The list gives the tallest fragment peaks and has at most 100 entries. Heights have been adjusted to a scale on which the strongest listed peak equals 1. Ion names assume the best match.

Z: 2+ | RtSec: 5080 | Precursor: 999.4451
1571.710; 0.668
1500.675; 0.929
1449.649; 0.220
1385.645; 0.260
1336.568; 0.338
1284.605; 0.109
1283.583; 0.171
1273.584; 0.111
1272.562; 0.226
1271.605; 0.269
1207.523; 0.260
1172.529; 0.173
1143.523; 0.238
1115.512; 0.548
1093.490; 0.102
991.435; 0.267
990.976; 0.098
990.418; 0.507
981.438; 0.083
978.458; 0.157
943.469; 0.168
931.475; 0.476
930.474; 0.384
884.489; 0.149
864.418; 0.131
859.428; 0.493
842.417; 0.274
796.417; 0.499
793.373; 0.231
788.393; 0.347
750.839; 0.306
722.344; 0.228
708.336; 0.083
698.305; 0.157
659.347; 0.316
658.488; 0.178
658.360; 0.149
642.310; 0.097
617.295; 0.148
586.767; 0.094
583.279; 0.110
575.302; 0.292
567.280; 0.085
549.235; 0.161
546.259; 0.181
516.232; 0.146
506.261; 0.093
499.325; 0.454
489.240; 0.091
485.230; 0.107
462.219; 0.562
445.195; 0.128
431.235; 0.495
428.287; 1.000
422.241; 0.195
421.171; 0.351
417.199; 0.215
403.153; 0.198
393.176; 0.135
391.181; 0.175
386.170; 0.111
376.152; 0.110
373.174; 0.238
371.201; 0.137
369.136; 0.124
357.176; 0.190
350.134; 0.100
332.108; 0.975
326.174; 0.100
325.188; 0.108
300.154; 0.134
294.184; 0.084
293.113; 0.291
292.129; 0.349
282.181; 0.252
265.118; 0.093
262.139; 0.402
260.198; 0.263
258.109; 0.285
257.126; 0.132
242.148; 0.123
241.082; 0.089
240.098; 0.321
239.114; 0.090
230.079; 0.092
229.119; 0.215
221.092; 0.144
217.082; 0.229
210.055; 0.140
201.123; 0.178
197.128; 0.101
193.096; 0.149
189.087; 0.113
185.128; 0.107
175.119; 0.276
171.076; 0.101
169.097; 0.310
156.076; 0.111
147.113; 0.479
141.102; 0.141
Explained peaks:
m/z 147.11: y1+
m/z 257.13: int(NAA)
m/z 262.14: y2+
m/z 292.13: b3+
m/z 350.13: int(GYE)
m/z 357.18: int(LEN)
m/z 373.17: y3-H2O+
m/z 391.18: y3+
m/z 393.18: a4+
m/z 421.17: b4+
m/z 445.20: y4-NH3+
m/z 462.22: y4+
m/z 549.24: b5+
m/z 575.30: y5+
m/z 722.34: y6+
m/z 793.37: y7+
m/z 864.42: y8+
m/z 978.46: y9+
m/z 1093.49: y10+
m/z 1143.52: y11-CH4SO+
m/z 1207.52: y11+
m/z 1272.56: y12-CH4SO+
m/z 1336.57: y12+
m/z 1385.65: y13-CH4SO+
m/z 1449.65: y13+
First choice: AGYEQLENDNAAM[Oxidation]IAEDK
Probability: 99%
Not ruled out: none
Formula: C82H128N22O34S
Mass error: +3.6 ppm
Explained intensity: 26%
Bond coverage: 15 of 17
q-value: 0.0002
From protein: DNA replication licensing factor MCM3 (mcm-3, Q9XVR7)
Position in protein: 791-808
Protein's organism: Caenorhabditis elegans
Order not shown by the fragments: A1-Y3

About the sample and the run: The study covers Caenorhabditis elegans and Homo sapiens. Proteins were digested with trypsin. The mass spectrometer used was Q Exactive HF, with HCD as the fragmentation method.